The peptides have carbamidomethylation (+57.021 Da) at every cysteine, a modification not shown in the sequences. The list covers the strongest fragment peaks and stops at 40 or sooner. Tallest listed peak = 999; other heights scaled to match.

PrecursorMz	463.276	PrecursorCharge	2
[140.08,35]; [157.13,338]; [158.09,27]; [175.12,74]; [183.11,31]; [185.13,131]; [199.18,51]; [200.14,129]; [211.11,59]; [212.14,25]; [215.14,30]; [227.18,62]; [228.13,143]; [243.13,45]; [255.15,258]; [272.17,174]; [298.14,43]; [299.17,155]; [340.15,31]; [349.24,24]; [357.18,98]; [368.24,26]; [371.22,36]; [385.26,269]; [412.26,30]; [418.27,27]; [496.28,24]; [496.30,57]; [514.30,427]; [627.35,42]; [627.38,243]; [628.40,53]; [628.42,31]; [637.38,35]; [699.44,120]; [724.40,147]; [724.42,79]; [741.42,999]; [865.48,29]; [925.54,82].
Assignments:
a2	157.13
y1-NH3	158.09
y1	175.12
b2	185.13
IN-CO internal	200.14
LE-CO internal	215.14
IN internal	228.13
LE internal	243.13
y2-NH3	255.15
y2	272.17
b3	299.17
y3-NH3	368.24
y6^2+	371.22
y3	385.26
b4	412.26
y4-H2O	496.30
y4	514.30
y5	627.38
y6-NH3	724.40
y6	741.42
precursor	925.54
Assignment: AINLELPR (confident)
Mods: none | Calculated mass: 924.5393 Da | Bond coverage: 6 of 7 | Residues whose order the peaks leave open: A1-I2

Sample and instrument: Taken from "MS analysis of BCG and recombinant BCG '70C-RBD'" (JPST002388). Digested with trypsin. The instrument used was TripleTOF 5600.